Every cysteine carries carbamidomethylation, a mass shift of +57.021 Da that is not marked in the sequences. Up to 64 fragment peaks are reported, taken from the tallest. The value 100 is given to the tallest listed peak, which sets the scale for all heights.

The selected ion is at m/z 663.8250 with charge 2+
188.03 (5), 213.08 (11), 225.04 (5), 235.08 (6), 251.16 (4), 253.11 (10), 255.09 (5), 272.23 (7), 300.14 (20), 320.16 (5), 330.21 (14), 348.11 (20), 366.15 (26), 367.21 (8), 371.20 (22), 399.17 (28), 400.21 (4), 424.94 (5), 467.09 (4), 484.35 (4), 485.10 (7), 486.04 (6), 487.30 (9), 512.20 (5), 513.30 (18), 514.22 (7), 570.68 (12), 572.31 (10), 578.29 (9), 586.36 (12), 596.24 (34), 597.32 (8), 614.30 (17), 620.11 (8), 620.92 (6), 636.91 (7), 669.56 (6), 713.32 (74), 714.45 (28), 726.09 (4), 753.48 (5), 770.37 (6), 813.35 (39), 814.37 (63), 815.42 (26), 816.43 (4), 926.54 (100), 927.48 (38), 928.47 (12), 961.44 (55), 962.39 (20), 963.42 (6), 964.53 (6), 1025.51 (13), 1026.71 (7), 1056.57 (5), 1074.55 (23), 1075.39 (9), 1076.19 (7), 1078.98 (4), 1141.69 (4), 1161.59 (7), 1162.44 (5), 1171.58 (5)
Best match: [Formyl]-HSIFTPETNPR
Assignment confidence: 0.80
Competing matches: HS[Formyl]IFTPETNPR (0.05)
These differ only in where the modification sits.
Species: Homo sapiens
Observed mass: 1325.635 Da
Assignments, taking the likeliest candidate: 272.23 [y2+]; 487.30 [y4+]; 713.32 [y6+]; 814.37 [y7+]; 961.44 [y8+]; 1074.55 [y9+]; 1161.59 [y10+]; 253.11 [b2+]; 366.15 [b3+]; 513.30 [b4+]; 614.30 [b5+]; 255.09 [y2-NH3+]; 1056.57 [y9-H2O+]; 572.31 [y10-H2O++]; 235.08 [b2-H2O+]; 348.11 [b3-H2O+]; 596.24 [b5-H2O+]; 225.04 [a2+]; 367.21 [b3+ isotope]; 514.22 [b4+ isotope]; 597.32 [b5-H2O+ isotope]; 714.45 [y6+ isotope]; 815.42 [y7+ isotope]; 962.39 [y8+ isotope]; 1075.39 [y9+ isotope]; 1162.44 [y10+ isotope]

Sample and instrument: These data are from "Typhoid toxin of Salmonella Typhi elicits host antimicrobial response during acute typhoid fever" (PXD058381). The sample under study is from Homo sapiens. The sample: material: blood plasma, immunodepleted of 14 abundant proteins. The digesting enzyme was trypsin. Spectra from LTQ Orbitrap Elite, fragmentation method CID. Fragment tolerance: 0.5 m/z.